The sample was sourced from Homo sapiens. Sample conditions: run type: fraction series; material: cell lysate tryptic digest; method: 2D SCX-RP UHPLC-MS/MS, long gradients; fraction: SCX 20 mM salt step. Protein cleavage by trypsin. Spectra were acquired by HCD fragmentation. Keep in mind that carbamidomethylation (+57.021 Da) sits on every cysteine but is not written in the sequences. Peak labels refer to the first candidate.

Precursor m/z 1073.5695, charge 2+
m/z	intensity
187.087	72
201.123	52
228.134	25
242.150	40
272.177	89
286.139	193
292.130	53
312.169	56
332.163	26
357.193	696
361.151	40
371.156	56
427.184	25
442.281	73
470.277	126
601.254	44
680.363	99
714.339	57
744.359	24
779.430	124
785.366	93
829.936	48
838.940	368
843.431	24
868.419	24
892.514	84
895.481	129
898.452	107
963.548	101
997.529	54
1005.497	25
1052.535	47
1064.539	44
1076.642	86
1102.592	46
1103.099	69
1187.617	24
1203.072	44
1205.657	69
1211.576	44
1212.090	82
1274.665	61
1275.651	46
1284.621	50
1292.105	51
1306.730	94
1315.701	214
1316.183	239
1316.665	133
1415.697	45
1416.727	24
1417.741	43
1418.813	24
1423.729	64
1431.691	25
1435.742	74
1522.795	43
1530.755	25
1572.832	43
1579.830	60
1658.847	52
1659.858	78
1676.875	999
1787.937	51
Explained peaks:
mz,ion
680.36,y6
779.43,y7
892.51,y8
963.55,y9
1076.64,y10
1306.73,y12
1522.80,y14
1579.83,y15
1676.88,y16
838.94,y16^2+
895.48,y17^2+
357.19,b3
470.28,b4
1417.74,y13-H2O
1658.85,y16-H2O
1659.86,y16-NH3
829.94,y16-H2O^2+
442.28,a4
201.12,VT internal
371.16,PGSQ(deam) internal
Match: AVWLPGSQ(deam)TELAIVTADFVK (firm)
Mods: deamidation on Q8 | Calculated monoisotopic mass: 2145.1358 Da | Mass error: -5.3 ppm | Explained intensity: 56% | Bond coverage: 10 of 19 | Source protein: E3 ubiquitin-protein ligase UBR4 (UBR4, Q5T4S7) | Position in protein: 2005-2024 | Taxon: Homo sapiens | Stretches of unproven order: A1-W3, S7-Q8, T9-E10, T15-K20